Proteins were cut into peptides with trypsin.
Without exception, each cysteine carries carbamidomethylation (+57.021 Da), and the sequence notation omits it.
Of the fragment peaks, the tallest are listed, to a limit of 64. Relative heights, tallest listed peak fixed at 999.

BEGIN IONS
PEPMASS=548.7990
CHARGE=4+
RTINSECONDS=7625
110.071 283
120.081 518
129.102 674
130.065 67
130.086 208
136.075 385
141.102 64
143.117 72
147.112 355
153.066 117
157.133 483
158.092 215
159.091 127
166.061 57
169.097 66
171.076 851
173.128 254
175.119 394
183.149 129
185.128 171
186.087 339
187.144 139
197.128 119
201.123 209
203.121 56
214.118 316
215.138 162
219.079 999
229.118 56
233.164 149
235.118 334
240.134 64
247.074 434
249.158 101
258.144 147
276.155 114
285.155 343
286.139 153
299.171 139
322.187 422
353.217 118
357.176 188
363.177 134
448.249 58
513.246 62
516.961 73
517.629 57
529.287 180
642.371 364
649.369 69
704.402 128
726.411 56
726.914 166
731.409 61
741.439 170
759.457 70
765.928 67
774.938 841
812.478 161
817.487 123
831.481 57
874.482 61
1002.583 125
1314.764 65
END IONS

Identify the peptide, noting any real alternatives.
- DMVNAIPHQAIKDGLLTVEK: 0.99

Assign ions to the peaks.
imm(H) 110.071
y1-H2O 129.102
y1-NH3 130.086
y1 147.112
a2 219.079
b2 247.074
y2-H2O 258.144
y2 276.155
internal VNA 285.155
internal DGL 286.139
internal NAI 299.171
internal PHQ 363.177
y14+++ 516.961
y18+++ 649.369
y13++ 726.411
y7-H2O 741.439
y7 759.457
y14-H2O++ 765.928
y14++ 774.938
y15++ 831.481
y8 874.482
y9 1002.583
y12 1314.764

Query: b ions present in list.
b2.